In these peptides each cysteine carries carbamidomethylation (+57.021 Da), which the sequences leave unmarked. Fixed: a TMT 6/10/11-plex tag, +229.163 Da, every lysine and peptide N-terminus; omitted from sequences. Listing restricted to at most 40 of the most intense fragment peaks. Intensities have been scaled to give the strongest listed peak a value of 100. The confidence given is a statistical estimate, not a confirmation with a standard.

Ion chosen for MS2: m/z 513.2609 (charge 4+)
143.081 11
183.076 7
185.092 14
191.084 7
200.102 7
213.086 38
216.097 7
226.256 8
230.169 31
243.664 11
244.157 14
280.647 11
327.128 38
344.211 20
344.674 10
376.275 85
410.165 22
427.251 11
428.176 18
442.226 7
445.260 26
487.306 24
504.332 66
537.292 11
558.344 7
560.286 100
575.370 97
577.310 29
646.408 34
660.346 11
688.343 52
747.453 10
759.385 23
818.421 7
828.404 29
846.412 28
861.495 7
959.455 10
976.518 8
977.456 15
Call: NTDQASMPDNTAAQK
Certainty: 0.99
Precursor mass error: -2.8 ppm | Matched intensity: 87% | Bond coverage: 14 of 14 | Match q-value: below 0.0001 | Precursor neutral mass: 2049.014 Da | Order not shown by the fragments: none
Explained peaks:
internal-AA	143.081
internal-PD-CO	185.092
internal-QA	200.102
internal-PD	213.086
internal-NT	216.097
tag ion	230.169
y2-NH3²⁺	244.157
internal-PDN	327.128
b1	344.211
y1	376.275
b2-H2O	427.251
internal-PDNT	428.176
b2	445.260
y2-NH3	487.306
y2	504.332
y8²⁺	537.292
y3-NH3	558.344
b3	560.286
y3	575.370
y4	646.408
a4	660.346
b4	688.343
y5	747.453
b5	759.385
a6	818.421
b6-H2O	828.404
b6	846.412
y6	861.495
y7	976.518
b7	977.456

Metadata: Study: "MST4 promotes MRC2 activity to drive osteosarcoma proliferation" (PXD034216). The sample derives from Homo sapiens. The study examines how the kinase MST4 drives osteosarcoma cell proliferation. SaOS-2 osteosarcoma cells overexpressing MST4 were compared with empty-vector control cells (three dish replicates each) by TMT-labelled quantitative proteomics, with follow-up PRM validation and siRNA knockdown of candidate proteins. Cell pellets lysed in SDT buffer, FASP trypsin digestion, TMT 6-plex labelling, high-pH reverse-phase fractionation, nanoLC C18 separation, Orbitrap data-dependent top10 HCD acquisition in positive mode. Sample conditions: strain: SaOS-2; material: osteosarcoma cells; tmt mix: MST4 overexpression and empty vector control, three replicates each. Protease: trypsin. The instrument was Orbitrap Fusion, and the fragmentation method was HCD.